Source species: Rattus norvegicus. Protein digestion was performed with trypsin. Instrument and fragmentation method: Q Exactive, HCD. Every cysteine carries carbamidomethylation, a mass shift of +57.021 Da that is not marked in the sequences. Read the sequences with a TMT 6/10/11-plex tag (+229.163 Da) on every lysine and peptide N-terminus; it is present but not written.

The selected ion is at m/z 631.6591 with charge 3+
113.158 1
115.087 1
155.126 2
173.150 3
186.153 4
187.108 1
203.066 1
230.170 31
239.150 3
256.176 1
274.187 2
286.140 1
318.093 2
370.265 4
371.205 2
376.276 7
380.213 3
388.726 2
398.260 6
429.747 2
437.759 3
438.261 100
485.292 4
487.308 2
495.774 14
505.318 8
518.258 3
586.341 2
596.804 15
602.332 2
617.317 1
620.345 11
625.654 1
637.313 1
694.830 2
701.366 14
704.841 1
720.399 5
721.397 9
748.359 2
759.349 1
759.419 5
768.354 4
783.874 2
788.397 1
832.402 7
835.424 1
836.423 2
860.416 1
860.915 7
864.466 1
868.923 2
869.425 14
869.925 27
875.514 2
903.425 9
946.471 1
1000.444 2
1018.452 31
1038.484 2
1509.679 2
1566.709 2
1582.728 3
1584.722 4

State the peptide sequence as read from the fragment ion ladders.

Precursor m/z 631.6591, charge 3+, neutral mass 1891.955 Da.

With water plus a proton (19.018) as the starting point, the y ladder from the C-terminus reads:
y1 376.276: +357.258 = K(+229.16)
y2 505.318: +129.042 = E
y3 620.345: +115.027 = D
y5 875.514: +255.169 = possibly R + V (order not shown)
From the final y ion to the full peptide (MH+): 1017.45 = an unassigned stretch

b ladder, read from the N-terminal end, beginning with a proton (1.007):
b2 398.260: +397.253 = possibly A + P, after taking off the terminal +229.16 (order not shown)
b3 485.292: +87.032 = S
b4 586.341: +101.049 = T
b5 701.366: +115.025 = D
b6 788.397: +87.031 = S
b7 903.425: +115.028 = D
b8 1018.452: +115.027 = D

Reading, N- to C-terminus: <gap 397.253>STDSDD<gap 255.169>DEK (unresolved stretches are given as masses).

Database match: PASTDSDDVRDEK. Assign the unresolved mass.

397.253: [TMT6plex]-PA, 397.253 by calculation
255.169: VR, 255.170 by calculation
The whole peptide comes to 1891.953 Da, against 1891.955 measured.

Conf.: 0.99
Fragment ions:
| m/z | ion |
|---|---|
| 203.066 | internal DS |
| 230.170 | whole tag |
| 256.176 | internal VR |
| 318.093 | internal DSD |
| 370.265 | a2 |
| 371.205 | internal DVR |
| 376.276 | y1 |
| 380.213 | y4-NH3²⁺ |
| 388.726 | y4²⁺ |
| 398.260 | b2 |
| 429.747 | y5-NH3²⁺ |
| 438.261 | y5²⁺ |
| 485.292 | b3 |
| 487.308 | y2-H2O |
| 495.774 | y6²⁺ |
| 505.318 | y2 |
| 586.341 | b4 |
| 596.804 | y8²⁺ |
| 602.332 | y3-H2O |
| 620.345 | y3 |
| 625.654 | precursor-H2O³⁺ |
| 637.313 | b10²⁺ |
| 694.830 | b11²⁺ |
| 701.366 | b5 |
| 704.841 | y10²⁺ |
| 748.359 | y11²⁺ |
| 759.349 | b12²⁺ |
| 759.419 | y4-NH3 |
| 783.874 | y12²⁺ |
| 788.397 | b6 |
| 875.514 | y5 |
| 903.425 | b7 |
| 1000.444 | b8-H2O |
| 1018.452 | b8 |